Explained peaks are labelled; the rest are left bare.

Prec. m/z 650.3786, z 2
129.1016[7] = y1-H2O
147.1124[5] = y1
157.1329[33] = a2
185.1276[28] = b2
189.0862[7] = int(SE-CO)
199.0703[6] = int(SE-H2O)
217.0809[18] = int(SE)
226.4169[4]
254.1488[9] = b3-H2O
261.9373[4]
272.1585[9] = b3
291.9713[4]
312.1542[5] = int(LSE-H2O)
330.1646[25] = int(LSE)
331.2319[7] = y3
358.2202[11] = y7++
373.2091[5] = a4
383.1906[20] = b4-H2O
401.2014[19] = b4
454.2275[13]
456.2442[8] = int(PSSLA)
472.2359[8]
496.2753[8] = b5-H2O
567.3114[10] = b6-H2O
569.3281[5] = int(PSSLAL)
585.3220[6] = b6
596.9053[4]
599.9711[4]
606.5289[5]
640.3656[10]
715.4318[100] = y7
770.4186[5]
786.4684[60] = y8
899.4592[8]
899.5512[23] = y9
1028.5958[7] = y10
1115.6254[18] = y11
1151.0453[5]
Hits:
#1 ALSELAPSSLALK - 0.99
PTMs: none
Formula: C58H102N14O19
Calculated mass: 1298.7446 Da
Precursor mass error: -1.5 ppm
Matched intensity: 86%
Cleavages seen: 7 of 12
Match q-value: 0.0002
Neutral mass: 1298.743 Da
Order taken from the database: A1-L2, P7-L10, A11-L12

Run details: Proteolysis was carried out with trypsin. Spectra from Orbitrap Fusion Lumos, fragmentation method HCD.